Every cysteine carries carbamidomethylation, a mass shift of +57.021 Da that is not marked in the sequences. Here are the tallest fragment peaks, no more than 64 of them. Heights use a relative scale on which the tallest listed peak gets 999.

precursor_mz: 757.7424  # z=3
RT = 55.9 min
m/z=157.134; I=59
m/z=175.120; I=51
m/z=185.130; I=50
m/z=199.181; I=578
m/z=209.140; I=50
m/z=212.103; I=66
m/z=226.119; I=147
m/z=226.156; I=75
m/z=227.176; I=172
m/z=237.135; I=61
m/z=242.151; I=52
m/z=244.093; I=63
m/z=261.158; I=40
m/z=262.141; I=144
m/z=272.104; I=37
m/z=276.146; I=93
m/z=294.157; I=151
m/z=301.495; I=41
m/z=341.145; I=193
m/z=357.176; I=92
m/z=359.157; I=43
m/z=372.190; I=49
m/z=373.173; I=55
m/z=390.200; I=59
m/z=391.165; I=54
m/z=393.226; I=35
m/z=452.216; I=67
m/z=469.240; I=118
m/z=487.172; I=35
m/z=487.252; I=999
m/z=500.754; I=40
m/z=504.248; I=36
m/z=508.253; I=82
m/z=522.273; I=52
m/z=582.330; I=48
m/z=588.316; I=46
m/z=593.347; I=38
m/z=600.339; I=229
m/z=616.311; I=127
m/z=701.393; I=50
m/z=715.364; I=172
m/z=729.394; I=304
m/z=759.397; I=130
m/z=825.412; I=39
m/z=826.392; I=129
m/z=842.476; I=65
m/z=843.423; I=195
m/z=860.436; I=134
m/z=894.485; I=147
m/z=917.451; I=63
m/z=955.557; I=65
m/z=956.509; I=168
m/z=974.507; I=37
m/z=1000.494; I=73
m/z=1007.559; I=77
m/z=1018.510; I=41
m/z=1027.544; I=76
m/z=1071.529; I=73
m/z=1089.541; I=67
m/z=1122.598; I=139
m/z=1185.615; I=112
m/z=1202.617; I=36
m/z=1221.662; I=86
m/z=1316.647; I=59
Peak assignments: 262.141 is y2 | 390.200 is y3 | 487.252 is y4 | 600.339 is y5 | 715.364 is y6 | 843.423 is y7 | 956.509 is y8 | 1027.544 is y9 | 1185.615 is y11 | 1316.647 is y12 | 974.507 is y17(2+) | 227.176 is b2 | 842.476 is b7 | 955.557 is b8 | 372.190 is y3-18 | 373.173 is y3-17 | 469.240 is y4-18 | 582.330 is y5-18 | 825.412 is y7-18 | 826.392 is y7-17 | 199.181 is a2 | 157.134 is internal-AL-28 | 185.130 is internal-AL | 226.119 is internal-PQ | 226.156 is internal-PK | 242.151 is internal-LQ | 244.093 is internal-NE | 261.158 is internal-FL | 341.145 is internal-PQD | 357.176 is internal-LQD | 391.165 is internal-NEF | 504.248 is internal-NEFL | 616.311 is internal-PKNEF | 729.394 is internal-PKNEFL
Proposed peptide: LIPKNEFLMGTALQDLPQDK [confident, 99%]
PTMs: none; Theoretical neutral mass: 2270.1981 Da; Intensity explained: 70%; Bonds covered: 13 of 19; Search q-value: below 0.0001; Neutral mass: 2270.205 Da
Looks chimeric with: GVHVDIPLQAYFR [z=2] - 175.120 is y1 | 294.157 is b3 | 393.226 is b4 | 508.253 is b5 | 894.485 is y7 | 1122.598 is y9 | 1221.662 is y10

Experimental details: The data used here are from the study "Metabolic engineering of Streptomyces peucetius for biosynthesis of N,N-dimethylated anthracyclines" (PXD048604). Material from Streptomyces peucetius subsp. caesius was analysed. The protein sample was treated with trypsin for digestion. The mass spectrometer used was Q Exactive HF, with HCD as the fragmentation method.